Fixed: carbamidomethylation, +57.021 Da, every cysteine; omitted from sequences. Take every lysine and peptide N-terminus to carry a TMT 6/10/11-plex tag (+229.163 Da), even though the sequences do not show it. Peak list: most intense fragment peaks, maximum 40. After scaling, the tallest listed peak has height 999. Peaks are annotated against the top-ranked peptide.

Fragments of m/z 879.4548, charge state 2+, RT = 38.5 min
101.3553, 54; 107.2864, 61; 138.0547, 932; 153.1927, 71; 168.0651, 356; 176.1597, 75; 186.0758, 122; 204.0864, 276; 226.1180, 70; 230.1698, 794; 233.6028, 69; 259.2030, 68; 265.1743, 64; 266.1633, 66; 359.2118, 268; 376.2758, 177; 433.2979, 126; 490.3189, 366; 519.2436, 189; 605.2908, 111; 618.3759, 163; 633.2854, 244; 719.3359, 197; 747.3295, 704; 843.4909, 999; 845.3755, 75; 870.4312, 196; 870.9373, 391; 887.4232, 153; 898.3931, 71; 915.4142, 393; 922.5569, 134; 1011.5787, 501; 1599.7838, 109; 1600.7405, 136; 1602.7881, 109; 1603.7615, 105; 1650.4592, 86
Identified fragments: y1+ = 376.2758 | y2+ = 433.2979 | y3+ = 490.3189 | y4+ = 618.3759 | y6+ = 843.4909 | y8+ = 1011.5787 | b1+ = 359.2118 | b2+ = 519.2436 | b3+ = 633.2854 | b4+ = 747.3295 | b6+ = 915.4142 | b6-NH3+ = 898.3931 | a3+ = 605.2908 | a4+ = 719.3359 | a6+ = 887.4232 | precursor-NH3++ = 870.9373 | int(PQ) = 226.1180 | whole tag = 230.1698
Ranked matches: {"ECNNPAPQQGGK": 0.99}
Monoisotopic mass: 1756.8932 Da
Error: +1.0 ppm
Share of listed intensity explained: 65%
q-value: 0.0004
From protein: Complement component C6 (C6, Q29RU4)
Measured neutral mass: 1756.895 Da
Order taken from the database: P5-A6, P7-Q8

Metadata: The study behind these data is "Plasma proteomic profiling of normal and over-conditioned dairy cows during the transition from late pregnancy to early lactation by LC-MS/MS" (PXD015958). The biological material was derived from Bos taurus. Proteolytic enzyme: trypsin. Which instrument? Q Exactive Plus.